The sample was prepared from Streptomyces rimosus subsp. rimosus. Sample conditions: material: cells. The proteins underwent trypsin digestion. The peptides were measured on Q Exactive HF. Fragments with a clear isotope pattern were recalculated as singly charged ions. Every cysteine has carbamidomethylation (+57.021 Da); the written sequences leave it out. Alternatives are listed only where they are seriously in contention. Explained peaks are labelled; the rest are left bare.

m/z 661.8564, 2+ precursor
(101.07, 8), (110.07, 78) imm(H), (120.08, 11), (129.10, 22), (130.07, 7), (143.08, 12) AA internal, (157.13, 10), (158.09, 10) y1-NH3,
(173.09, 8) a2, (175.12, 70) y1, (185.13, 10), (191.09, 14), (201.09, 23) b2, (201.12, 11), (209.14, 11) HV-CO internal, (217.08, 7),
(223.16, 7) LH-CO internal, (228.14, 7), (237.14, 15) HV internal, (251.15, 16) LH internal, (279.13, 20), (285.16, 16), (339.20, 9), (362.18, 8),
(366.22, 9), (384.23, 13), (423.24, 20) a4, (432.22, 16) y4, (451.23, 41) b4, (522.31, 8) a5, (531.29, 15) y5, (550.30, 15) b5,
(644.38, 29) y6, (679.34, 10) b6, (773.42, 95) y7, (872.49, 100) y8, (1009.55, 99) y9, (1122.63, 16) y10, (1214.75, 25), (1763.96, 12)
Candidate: AELHVELVAADR [0.99]
Molecular formula: C57H95N17O19
Cleavages seen: 8 of 11
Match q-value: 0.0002
Protein match: ATP synthase epsilon chain (atpC, A0ABY3Z3C8)
Residues: 2-13
Order not fixed by the main ion series: A1-E2, A9-D11